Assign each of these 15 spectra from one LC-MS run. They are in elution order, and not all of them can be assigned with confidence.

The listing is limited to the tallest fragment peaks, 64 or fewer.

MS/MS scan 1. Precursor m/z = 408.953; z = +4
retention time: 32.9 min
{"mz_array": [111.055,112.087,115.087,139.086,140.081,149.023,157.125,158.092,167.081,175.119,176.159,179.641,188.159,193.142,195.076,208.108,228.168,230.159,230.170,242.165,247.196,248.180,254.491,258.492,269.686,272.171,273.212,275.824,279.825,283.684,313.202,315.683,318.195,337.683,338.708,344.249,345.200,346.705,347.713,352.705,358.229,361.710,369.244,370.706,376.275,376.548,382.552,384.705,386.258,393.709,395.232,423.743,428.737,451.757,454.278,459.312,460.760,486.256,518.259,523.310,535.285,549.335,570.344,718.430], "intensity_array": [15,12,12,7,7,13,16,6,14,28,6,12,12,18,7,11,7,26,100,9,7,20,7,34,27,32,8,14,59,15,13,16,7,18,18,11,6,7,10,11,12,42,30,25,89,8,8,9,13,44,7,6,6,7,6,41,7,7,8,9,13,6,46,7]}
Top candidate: [+229.1629]-RPM[+15.9949]SS[+79.9663]PEM[+15.9949]K[+229.1629] (confidence 0.75) / [+229.1629]-RPM[+15.9949]S[+79.9663]SPEM[+15.9949]K[+229.1629] (confidence 0.15)
The fragments leave the site open.
Peak identities (first sequence): 112.087 is imm R-17; 230.170 is intact tag; 242.165 is b2^2; 315.683 is b3^2; 376.275 is y1; 393.709 is b5-98^2; 459.312 is y2-64; 523.310 is y2

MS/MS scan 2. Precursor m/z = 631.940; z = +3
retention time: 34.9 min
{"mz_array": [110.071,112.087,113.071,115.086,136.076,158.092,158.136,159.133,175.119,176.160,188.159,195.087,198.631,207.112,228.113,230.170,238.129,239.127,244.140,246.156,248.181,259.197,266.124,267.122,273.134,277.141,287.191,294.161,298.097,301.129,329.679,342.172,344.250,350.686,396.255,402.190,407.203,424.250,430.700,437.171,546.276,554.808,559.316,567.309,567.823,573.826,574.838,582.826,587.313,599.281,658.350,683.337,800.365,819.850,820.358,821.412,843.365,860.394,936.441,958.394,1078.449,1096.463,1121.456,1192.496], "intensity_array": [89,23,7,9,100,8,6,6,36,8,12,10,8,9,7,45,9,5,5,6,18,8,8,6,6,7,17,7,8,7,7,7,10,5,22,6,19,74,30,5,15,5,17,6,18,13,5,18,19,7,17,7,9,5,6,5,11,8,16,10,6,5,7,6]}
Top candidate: [+229.1629]-GHYAYDC[+57.0215]HRYS[+79.9663]R (confidence 0.99)
Peak identities: 110.071 is imm H; 112.087 is imm R-17; 136.076 is imm Y; 158.092 is y1-17; 175.119 is y1; 230.170 is intact tag; 244.140 is y2-98; 259.197 is a1; 273.134 is int HY-28; 287.191 is b1; 294.161 is b3^2; 298.097 is int C[+57.0215]H; 301.129 is int HY; 329.679 is b4^2; 350.686 is y5-98^2; 396.255 is a2; 407.203 is y3-98; 424.250 is b2; 430.700 is y6-98^2; 559.316 is a3; 587.313 is b3; 599.281 is p-98^3; 658.350 is b4; 821.412 is b5; 860.394 is y6-98; 936.441 is b6; 1096.463 is b7

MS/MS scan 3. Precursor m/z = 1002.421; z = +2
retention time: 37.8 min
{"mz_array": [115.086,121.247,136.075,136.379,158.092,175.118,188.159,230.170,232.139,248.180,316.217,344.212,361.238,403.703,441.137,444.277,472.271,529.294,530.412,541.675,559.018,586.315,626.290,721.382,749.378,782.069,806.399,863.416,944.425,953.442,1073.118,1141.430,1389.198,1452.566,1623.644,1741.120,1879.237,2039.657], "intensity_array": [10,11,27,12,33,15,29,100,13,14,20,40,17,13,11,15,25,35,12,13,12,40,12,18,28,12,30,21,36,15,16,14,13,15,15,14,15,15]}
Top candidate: [+229.1629]-NQGGYGGSSSSS[+79.9663]SYGSGR (confidence 0.25) / [+229.1629]-NQGGYGGSS[+79.9663]SSSSYGSGR (confidence 0.20) / [+229.1629]-NQGGYGGSSS[+79.9663]SSSYGSGR (confidence 0.15) / [+229.1629]-NQGGYGGS[+79.9663]SSSSSYGSGR (confidence 0.15) / something unlisted (confidence 0.25)
The fragments leave the site open.
Peak identities (first sequence): 136.075 is imm Y; 158.092 is y1-17; 175.118 is y1; 230.170 is intact tag; 232.139 is y2; 316.217 is a1; 344.212 is b1; 444.277 is a2; 472.271 is b2; 529.294 is b3; 586.315 is b4; 626.290 is y6; 721.382 is a5; 749.378 is b5; 806.399 is b6; 863.416 is b7; 953.442 is p-98^2; 1141.430 is y11

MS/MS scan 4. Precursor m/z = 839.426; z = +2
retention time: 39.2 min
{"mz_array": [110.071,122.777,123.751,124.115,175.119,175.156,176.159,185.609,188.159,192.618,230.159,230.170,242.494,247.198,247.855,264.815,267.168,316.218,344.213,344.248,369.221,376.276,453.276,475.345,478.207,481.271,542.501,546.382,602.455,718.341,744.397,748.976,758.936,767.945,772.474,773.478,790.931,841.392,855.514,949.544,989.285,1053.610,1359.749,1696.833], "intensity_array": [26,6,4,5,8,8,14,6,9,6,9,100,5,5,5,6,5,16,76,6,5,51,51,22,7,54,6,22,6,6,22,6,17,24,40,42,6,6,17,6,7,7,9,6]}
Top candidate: [+229.1629]-NHPM[+15.9949]T[+79.9663]PEAVK[+229.1629] (confidence 0.99)
Peak identities: 110.071 is imm H; 230.170 is intact tag; 316.218 is a1; 344.213 is b1; 376.276 is y1; 453.276 is a2; 475.345 is y2; 481.271 is b2; 546.382 is y3; 772.474 is y5; 855.514 is y6-98

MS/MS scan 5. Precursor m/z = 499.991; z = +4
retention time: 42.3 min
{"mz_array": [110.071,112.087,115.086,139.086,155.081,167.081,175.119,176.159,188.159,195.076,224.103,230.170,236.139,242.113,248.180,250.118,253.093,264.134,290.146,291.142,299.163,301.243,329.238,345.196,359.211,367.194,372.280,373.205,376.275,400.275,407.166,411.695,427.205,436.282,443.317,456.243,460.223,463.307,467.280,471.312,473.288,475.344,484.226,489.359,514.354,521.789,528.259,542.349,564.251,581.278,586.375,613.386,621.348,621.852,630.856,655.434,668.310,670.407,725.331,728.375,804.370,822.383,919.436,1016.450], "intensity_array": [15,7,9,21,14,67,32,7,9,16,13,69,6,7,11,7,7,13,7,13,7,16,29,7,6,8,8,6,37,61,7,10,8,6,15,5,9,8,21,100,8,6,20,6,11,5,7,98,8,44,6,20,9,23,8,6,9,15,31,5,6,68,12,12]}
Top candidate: [+229.1629]-VAAAAGSGPS[+79.9663]PPGSPGHDR (confidence 0.90) / [+229.1629]-VAAAAGS[+79.9663]GPSPPGSPGHDR (confidence 0.05)
The fragments leave the site open.
Peak identities (first sequence): 110.071 is imm H; 112.087 is imm R-17; 155.081 is int GP; 175.119 is y1; 224.103 is int SGP-18; 230.170 is intact tag; 242.113 is int SGP; 253.093 is int HD; 290.146 is y2; 291.142 is y5^2; 301.243 is a1; 329.238 is b1; 372.280 is a2; 400.275 is b2; 407.166 is int PGHD; 411.695 is y8^2; 427.205 is y3; 443.317 is a3; 460.223 is y9^2; 471.312 is b3; 484.226 is y4; 514.354 is a4; 542.349 is b4; 564.251 is y5-17; 581.278 is y5; 613.386 is b5; 668.310 is y6; 670.407 is b6; 725.331 is y7; 804.370 is y8-18; 822.383 is y8; 919.436 is y9

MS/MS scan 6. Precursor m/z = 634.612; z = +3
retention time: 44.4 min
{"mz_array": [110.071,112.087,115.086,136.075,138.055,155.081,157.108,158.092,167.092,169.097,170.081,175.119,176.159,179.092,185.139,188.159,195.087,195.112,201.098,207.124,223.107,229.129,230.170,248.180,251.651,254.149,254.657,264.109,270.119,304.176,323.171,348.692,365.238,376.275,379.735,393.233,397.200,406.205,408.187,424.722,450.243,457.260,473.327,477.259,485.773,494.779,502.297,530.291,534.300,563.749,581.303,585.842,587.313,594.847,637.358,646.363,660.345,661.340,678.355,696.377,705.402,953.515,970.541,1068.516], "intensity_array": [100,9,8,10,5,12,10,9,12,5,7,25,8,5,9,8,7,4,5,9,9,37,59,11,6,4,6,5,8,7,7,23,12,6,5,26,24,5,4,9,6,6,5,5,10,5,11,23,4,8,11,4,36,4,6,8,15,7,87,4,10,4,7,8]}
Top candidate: [+229.1629]-YHGHSMS[+79.9663]DPGVSYR (confidence 0.90) / [+229.1629]-YHGHS[+79.9663]MSDPGVSYR (confidence 0.05)
The fragments leave the site open.
Peak identities (first sequence): 110.071 is imm H; 112.087 is imm R-17; 136.075 is imm Y; 155.081 is int PG; 157.108 is y1-18; 158.092 is y1-17; 167.092 is int HG-28; 175.119 is y1; 195.087 is int HG; 230.170 is intact tag; 254.149 is int PGV; 365.238 is a1; 393.233 is b1; 406.205 is b5^2; 408.187 is y3-17; 502.297 is a2; 530.291 is b2; 563.749 is b8-98^2; 581.303 is y5; 587.313 is b3; 660.345 is y6-18; 678.355 is y6

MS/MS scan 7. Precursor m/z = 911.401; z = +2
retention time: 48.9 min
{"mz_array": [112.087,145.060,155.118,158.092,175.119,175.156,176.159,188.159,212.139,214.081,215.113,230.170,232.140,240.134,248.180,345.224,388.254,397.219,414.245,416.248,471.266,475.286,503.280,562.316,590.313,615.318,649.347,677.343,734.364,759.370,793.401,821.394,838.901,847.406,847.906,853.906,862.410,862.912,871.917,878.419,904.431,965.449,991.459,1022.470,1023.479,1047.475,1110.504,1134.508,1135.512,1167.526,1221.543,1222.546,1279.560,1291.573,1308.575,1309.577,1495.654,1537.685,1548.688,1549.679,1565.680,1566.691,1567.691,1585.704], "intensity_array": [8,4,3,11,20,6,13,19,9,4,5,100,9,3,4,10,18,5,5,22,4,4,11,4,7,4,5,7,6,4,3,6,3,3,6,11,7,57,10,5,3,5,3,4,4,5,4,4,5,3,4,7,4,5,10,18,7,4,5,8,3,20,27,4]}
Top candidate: [+229.1629]-WSSSGSGSGSGSGS[+79.9663]LGR (confidence 0.95)
Peak identities: 112.087 is imm R-17; 158.092 is y1-17; 175.119 is y1; 215.113 is y2-17; 230.170 is intact tag; 232.140 is y2; 345.224 is y3; 388.254 is a1; 414.245 is y4-98; 416.248 is b1; 471.266 is y5-98; 475.286 is a2; 503.280 is b2; 562.316 is a3; 590.313 is b3; 615.318 is y7-98; 649.347 is a4; 677.343 is b4; 734.364 is b5; 759.370 is y9-98; 793.401 is a6; 821.394 is b6; 862.410 is p-98^2; 878.419 is b7; 965.449 is b8; 1022.470 is b9; 1023.479 is b9 M+1; 1047.475 is y13-98; 1134.508 is y14-98; 1135.512 is y14-98 M+1; 1221.543 is y15-98; 1308.575 is y16-98

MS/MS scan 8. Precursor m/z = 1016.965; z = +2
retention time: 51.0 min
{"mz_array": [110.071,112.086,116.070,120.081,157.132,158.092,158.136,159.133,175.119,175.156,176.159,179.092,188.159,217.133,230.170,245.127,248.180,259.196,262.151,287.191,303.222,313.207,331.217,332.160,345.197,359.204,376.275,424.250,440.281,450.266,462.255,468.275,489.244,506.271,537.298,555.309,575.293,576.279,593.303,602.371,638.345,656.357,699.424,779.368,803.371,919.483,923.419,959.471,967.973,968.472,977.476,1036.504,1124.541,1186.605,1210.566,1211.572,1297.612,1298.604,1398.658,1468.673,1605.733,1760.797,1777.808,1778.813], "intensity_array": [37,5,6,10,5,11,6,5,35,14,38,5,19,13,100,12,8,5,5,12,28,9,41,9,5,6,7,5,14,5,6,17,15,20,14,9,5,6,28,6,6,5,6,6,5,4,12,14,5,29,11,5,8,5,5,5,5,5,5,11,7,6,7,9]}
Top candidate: [+229.1629]-THSTS[+79.9663]SSLGSGESPFSR (confidence 0.45) / [+229.1629]-THS[+79.9663]TSSSLGSGESPFSR (confidence 0.25) / [+229.1629]-THST[+79.9663]SSSLGSGESPFSR (confidence 0.25)
The fragments leave the site open.
Peak identities (first sequence): 110.071 is imm H; 112.086 is imm R-17; 120.081 is imm F; 158.092 is y1-17; 175.119 is y1; 230.170 is intact tag; 245.127 is y2-17; 262.151 is y2; 303.222 is a1; 331.217 is b1; 332.160 is int SPF; 440.281 is a2; 450.266 is b2-18; 468.275 is b2; 489.244 is y4-17; 506.271 is y4; 537.298 is b3-18; 555.309 is b3; 575.293 is y5-18; 576.279 is y5-17; 593.303 is y5; 638.345 is b4-18; 656.357 is b4; 779.368 is y7; 923.419 is y9; 967.973 is p-98^2; 1036.504 is y10; 1210.566 is y12; 1211.572 is y12 M+1

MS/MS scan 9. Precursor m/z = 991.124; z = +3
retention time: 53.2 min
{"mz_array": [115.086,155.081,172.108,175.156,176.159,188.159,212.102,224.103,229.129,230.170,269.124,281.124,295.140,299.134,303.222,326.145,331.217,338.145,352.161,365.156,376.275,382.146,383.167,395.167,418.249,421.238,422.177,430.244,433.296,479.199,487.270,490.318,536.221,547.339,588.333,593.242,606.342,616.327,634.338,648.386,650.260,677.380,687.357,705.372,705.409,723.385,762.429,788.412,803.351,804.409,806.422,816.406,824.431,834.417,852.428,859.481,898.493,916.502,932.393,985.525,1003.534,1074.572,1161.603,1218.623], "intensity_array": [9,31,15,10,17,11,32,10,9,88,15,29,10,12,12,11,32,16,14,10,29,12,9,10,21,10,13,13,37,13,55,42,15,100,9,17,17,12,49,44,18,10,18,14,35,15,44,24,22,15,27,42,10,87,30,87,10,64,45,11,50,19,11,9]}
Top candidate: [+229.1629]-TSS[+79.9663]FAEPGGGGGGGGGGPGGSASGPGGTGGGK[+229.1629] (confidence 0.95)
Peak identities: 155.081 is int PG; 212.102 is int PGG; 230.170 is intact tag; 269.124 is int PGGG; 299.134 is int PGGS; 303.222 is a1; 326.145 is int PGGGG; 331.217 is b1; 376.275 is y1; 383.167 is int PGGGGG; 418.249 is b2; 421.238 is y8-18^2; 430.244 is y8^2; 433.296 is y2; 487.270 is b3-98; 490.318 is y3; 547.339 is y4; 634.338 is b4-98; 648.386 is y5; 705.372 is b5-98; 705.409 is y6; 762.429 is y7; 803.351 is b5; 834.417 is b6-98; 859.481 is y8; 898.493 is y9-18; 916.502 is y9; 932.393 is b6; 985.525 is y10-18; 1003.534 is y10; 1074.572 is y11; 1161.603 is y12; 1218.623 is y13

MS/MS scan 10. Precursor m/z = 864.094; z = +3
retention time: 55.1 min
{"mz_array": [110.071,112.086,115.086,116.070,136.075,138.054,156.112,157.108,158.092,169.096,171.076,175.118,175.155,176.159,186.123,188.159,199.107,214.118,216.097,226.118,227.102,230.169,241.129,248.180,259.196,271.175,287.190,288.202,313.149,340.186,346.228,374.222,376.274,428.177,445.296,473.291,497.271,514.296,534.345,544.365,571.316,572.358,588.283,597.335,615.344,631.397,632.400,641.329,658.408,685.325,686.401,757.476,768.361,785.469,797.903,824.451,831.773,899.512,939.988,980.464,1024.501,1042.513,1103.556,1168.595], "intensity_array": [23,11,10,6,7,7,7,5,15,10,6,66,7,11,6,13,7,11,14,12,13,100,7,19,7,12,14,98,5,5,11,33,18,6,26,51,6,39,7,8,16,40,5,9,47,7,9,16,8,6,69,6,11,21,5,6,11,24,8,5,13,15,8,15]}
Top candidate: [+229.1629]-GSVVNVNPTNT[+79.9663]RPQSDTPEIR (confidence 0.75) / [+229.1629]-GSVVNVNPTNTRPQS[+79.9663]DTPEIR (confidence 0.10) / something unlisted (confidence 0.15)
The fragments leave the site open.
Peak identities (first sequence): 112.086 is imm R-17; 157.108 is y1-18; 158.092 is y1-17; 175.118 is y1; 186.123 is int VN-28; 199.107 is int PT; 214.118 is int VN; 216.097 is int TN; 226.118 is int PQ; 227.102 is int PE; 230.169 is intact tag; 259.196 is a1; 271.175 is y2-17; 287.190 is b1; 288.202 is y2; 313.149 is int NPT; 340.186 is int PEI; 346.228 is a2; 374.222 is b2; 428.177 is int PQSD; 445.296 is a3; 473.291 is b3; 497.271 is y4-17; 514.296 is y4; 544.365 is a4; 572.358 is b4; 597.335 is y5-18; 615.344 is y5; 641.329 is y11-98^2; 658.408 is a5; 686.401 is b5; 757.476 is a6; 785.469 is b6; 899.512 is b7; 1024.501 is y9-18; 1042.513 is y9; 1103.556 is y20-98^2

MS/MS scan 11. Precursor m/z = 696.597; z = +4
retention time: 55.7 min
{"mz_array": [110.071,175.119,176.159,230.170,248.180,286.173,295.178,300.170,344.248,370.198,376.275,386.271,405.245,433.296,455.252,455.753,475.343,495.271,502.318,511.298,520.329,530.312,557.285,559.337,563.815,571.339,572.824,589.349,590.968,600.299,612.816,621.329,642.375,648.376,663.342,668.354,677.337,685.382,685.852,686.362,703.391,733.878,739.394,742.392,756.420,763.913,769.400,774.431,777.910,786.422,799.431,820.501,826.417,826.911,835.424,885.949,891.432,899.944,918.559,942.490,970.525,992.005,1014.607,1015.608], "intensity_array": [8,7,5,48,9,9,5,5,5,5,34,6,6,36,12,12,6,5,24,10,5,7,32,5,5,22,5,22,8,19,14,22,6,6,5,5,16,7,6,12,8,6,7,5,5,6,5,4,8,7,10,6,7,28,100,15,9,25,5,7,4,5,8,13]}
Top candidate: [+229.1629]-RQAQQERDELADEIANSS[+79.9663]GK[+229.1629] (confidence 0.70) / [+229.1629]-RQAQQERDELADEIANS[+79.9663]SGK[+229.1629] (confidence 0.30)
The fragments leave the site open.
Peak identities (first sequence): 230.170 is intact tag; 295.178 is y4-98^2; 376.275 is y1; 386.271 is b1; 433.296 is y2; 502.318 is y3-98; 557.285 is b12^3; 563.815 is b7^2; 589.349 is y4-98; 600.299 is y3; 612.816 is b8-17^2; 621.329 is b8^2; 677.337 is b9-17^2; 685.852 is b9^2; 703.391 is y5-98; 733.878 is b10-17^2; 742.392 is b10^2; 769.400 is b11-17^2; 774.431 is y6-98; 777.910 is b11^2; 826.417 is b12-18^2; 826.911 is b12-17^2; 835.424 is b12^2; 891.432 is b13-17^2; 899.944 is b13^2; 970.525 is b6; 992.005 is b15^2

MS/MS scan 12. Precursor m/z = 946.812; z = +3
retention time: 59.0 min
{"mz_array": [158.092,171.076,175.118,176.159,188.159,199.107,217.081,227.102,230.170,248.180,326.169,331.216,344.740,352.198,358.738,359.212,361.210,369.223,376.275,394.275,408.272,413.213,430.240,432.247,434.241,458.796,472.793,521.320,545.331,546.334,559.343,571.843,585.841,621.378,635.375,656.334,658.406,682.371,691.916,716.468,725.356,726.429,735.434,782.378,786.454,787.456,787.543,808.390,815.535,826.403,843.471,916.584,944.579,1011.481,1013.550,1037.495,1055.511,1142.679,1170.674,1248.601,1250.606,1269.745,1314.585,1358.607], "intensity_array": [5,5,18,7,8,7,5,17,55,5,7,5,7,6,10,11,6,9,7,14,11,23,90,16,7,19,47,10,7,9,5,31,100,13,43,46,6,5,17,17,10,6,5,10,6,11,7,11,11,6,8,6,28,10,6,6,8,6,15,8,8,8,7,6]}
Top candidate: [+229.1629]-EK[+229.1629]VEPEVLSTDTQTS[+79.9663]PEPGTR (confidence 0.95)
Peak identities: 158.092 is y1-17; 175.118 is y1; 199.107 is int EP-28; 217.081 is int TD; 227.102 is int EP; 230.170 is intact tag; 326.169 is int VEP; 331.216 is a1; 358.738 is b2^2; 359.212 is b1; 408.272 is b3^2; 413.213 is y4-17; 430.240 is y4; 472.793 is b4^2; 521.320 is b5^2; 585.841 is b6^2; 635.375 is b7^2; 656.334 is y6; 691.916 is b8^2; 716.468 is b2; 725.356 is y7-98; 726.429 is b9-18^2; 735.434 is b9^2; 787.543 is a3; 815.535 is b3; 826.403 is y8-98; 843.471 is b11^2; 916.584 is a4; 944.579 is b4; 1055.511 is y10-98; 1142.679 is a6; 1170.674 is b6; 1269.745 is b7; 1358.607 is y13-98

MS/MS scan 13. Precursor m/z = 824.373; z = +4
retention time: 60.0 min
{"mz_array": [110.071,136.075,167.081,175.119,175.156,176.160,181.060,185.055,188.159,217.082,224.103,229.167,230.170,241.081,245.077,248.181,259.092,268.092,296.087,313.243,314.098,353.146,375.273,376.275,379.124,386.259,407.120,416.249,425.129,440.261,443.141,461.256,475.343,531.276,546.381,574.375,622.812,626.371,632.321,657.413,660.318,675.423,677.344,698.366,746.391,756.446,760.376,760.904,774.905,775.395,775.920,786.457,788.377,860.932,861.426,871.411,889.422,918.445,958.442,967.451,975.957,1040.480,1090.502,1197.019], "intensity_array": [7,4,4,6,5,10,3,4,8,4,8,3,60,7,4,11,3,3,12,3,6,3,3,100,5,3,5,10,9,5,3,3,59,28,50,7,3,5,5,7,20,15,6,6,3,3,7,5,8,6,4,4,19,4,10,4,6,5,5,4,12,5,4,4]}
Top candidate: [+229.1629]-WDEQTSNTK[+229.1629]GDDDEES[+79.9663]DEEAVK[+229.1629] (confidence 0.99)
Peak identities: 217.082 is int DE-28; 230.170 is intact tag; 241.081 is int EE-18; 245.077 is int DE; 259.092 is int EE; 376.275 is y1; 416.249 is b1; 475.343 is y2; 531.276 is b2; 546.381 is y3; 632.321 is a3; 657.413 is y4-18; 660.318 is b3; 675.423 is y4; 774.905 is b9^2; 786.457 is y5-18; 788.377 is b4; 860.932 is b11^2; 861.426 is a5; 871.411 is b5-18; 889.422 is b5; 918.445 is b12^2; 958.442 is b6-18; 967.451 is b13-17^2; 975.957 is b13^2; 1040.480 is b14^2; 1090.502 is b7; 1197.019 is b17-98^2

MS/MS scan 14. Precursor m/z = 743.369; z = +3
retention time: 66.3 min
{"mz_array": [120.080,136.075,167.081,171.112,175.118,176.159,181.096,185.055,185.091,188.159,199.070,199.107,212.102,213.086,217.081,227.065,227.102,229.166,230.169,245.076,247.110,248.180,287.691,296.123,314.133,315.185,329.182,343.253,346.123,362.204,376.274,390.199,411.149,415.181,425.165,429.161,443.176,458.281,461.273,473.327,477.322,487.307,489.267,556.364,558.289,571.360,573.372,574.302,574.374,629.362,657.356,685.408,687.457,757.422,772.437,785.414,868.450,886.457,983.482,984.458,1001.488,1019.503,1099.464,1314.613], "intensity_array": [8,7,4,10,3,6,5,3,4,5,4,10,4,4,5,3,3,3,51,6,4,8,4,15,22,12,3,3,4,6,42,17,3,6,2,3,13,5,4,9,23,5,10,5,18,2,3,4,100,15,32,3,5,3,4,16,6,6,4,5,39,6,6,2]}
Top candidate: [+229.1629]-C[+57.0215]VS[+79.9663]VQTDPTDEIPTK[+229.1629] (confidence 0.99)
Peak identities: 171.112 is int PT-28; 181.096 is int PT-18; 185.091 is int DP-28; 199.070 is int TD-18; 199.107 is int PT; 213.086 is int DP; 217.081 is int TD; 227.065 is int DE-18; 230.169 is intact tag; 245.076 is int DE; 287.691 is y3^2; 296.123 is int TDP-18; 314.133 is int TDP; 329.182 is int VQT; 346.123 is int TDE; 362.204 is a1; 376.274 is y1; 390.199 is b1; 415.181 is int TDPT; 429.161 is int DPTD; 443.176 is int PTDE; 461.273 is a2; 477.322 is y2; 489.267 is b2; 556.364 is y3-18; 558.289 is b3-98; 574.374 is y3; 657.356 is b4-98; 687.457 is y4; 785.414 is b5-98; 886.457 is b6-98; 1001.488 is b7-98; 1099.464 is b7; 1314.613 is b10-98

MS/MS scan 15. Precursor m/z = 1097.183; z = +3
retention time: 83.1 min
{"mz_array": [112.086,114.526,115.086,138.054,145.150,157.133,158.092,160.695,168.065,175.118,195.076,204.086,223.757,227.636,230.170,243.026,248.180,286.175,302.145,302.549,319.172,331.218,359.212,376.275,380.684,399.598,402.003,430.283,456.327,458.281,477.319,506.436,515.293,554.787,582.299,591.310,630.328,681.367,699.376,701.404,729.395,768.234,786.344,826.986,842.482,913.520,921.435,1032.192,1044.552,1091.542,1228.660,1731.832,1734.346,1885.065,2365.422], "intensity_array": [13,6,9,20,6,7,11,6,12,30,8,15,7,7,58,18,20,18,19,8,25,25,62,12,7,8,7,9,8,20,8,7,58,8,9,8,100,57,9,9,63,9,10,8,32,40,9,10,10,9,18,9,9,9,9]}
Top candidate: [+229.1629]-EVGDVIALSDITS[+79.9663]SGAADRSQEPS[+79.9663]PVGSR (confidence 0.25) / [+229.1629]-EVGDVIALSDITSS[+79.9663]GAADRSQEPS[+79.9663]PVGSR (confidence 0.25) / [+229.1629]-EVGDVIALSDIT[+79.9663]SSGAADRSQEPS[+79.9663]PVGSR (confidence 0.20) / [+229.1629]-EVGDVIALSDITSSGAADRS[+79.9663]QEPS[+79.9663]PVGSR (confidence 0.10) / something unlisted (confidence 0.20)
The fragments leave the site open.
Peak identities (first sequence): 112.086 is imm R-17; 158.092 is y1-17; 175.118 is y1; 230.170 is intact tag; 302.145 is y3-17; 319.172 is y3; 331.218 is a1; 359.212 is b1; 430.283 is a2; 458.281 is b2; 630.328 is b4; 681.367 is y7-98; 701.404 is a5; 729.395 is b5; 842.482 is b6; 913.520 is b7; 1228.660 is b10

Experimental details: The specimen is from Homo sapiens. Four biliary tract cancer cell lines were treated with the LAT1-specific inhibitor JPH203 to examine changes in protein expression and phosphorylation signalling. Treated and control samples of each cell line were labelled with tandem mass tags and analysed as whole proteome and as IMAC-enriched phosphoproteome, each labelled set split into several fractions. The digestion used trypsin. MS instrument: Q Exactive.